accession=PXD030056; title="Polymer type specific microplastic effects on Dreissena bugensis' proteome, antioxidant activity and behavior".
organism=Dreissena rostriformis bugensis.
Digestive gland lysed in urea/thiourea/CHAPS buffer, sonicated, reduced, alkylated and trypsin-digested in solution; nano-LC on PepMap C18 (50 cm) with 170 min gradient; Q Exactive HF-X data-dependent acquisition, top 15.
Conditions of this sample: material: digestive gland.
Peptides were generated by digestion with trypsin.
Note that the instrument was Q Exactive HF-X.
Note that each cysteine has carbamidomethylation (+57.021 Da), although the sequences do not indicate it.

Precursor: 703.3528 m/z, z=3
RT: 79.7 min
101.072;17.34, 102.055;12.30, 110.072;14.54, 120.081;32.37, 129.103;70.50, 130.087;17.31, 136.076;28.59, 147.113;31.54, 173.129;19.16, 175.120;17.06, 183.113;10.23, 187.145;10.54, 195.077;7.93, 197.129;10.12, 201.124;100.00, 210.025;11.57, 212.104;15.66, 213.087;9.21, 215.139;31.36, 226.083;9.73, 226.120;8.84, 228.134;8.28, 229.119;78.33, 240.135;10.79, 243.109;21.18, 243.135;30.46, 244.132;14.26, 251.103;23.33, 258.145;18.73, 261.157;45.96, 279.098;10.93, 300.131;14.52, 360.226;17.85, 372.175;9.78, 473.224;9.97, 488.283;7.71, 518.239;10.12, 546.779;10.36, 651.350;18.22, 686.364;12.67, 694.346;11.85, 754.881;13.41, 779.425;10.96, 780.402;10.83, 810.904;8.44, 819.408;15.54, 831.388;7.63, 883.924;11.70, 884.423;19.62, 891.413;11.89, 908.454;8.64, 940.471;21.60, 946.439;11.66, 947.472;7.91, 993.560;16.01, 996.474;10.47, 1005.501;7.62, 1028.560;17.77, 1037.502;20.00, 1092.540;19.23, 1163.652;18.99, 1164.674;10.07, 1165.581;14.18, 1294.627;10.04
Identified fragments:
* 147.11 = y1 +K
* 261.16 = y2 +N
* 360.23 = y3 +V
* 488.28 = y4 +Q
* 651.35 = y5 +Y
* 780.40 = y6 +E
* 908.45 = y7 +Q
* 1037.50 = y8 +E
* 1165.58 = y9 +K
* 1294.63 = y10 +E
* 754.88 = y12^2+ +TL
* 819.41 = y13^2+ +E
* 883.92 = y14^2+ +E
* 940.47 = y15^2+ +L
* 229.12 = b2 +VE
* 129.10 = y1-H2O
* 130.09 = y1-NH3
* 244.13 = y2-NH3
* 891.41 = y7-NH3
* 810.90 = y13-NH3^2+
* 996.47 = y16-NH3^2+
* 201.12 = a2
* 187.15 = internal-TL-CO
* 197.13 = internal-TL-H2O
* 215.14 = internal-TL
* 228.13 = internal-QV
* 240.14 = internal-EK-H2O
* 243.14 = internal-EL
* 258.15 = internal-EK
* 372.18 = internal-ELE
* 473.22 = internal-LEET
* 101.07 = imm Q
* 102.06 = imm E
* 136.08 = imm Y
* 884.42 = y14^2+ M+1
Peptide matches:
1. VELEETLEKEQEYQVNK | 99%
Formula: C91H146N22O35; Theoretical neutral mass: 2107.0321 Da; Precursor error: +2.1 ppm; Source protein: Coiled-coil domain-containing protein 6 (DPMN_030891, A0A9D4M189); Residues the ladder does not order: V1-E2, T6-L7